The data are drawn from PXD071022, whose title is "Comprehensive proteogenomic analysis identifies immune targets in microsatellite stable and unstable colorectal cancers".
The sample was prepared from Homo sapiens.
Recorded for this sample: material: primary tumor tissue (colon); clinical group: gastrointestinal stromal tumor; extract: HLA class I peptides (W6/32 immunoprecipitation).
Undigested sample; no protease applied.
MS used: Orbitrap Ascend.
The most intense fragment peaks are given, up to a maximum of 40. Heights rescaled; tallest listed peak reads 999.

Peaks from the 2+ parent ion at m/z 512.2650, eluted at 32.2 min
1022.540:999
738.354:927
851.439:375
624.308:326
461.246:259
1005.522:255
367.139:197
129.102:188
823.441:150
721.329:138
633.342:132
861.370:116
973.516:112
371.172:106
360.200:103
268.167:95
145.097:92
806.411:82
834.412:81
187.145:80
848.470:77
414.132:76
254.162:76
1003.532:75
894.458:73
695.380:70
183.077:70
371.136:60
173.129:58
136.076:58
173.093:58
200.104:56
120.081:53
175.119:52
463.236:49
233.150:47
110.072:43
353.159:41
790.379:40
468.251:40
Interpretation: ATINYTGQR (99%)
Modifications: none
Calculated monoisotopic mass: 1022.5145 Da
Error: +0.9 ppm
Species: Homo sapiens
Measured neutral mass: 1022.515 Da
Order not shown by the fragments: A1-T2, G7-Q8
Fragment matches: 136.076: imm Y; 145.097: a2; 173.093: b2; 175.119: y1; 268.167: b3-H2O; 360.200: y3; 461.246: y4; 624.308: y5; 721.329: y6-NH3; 738.354: y6; 834.412: y7-NH3; 851.439: y7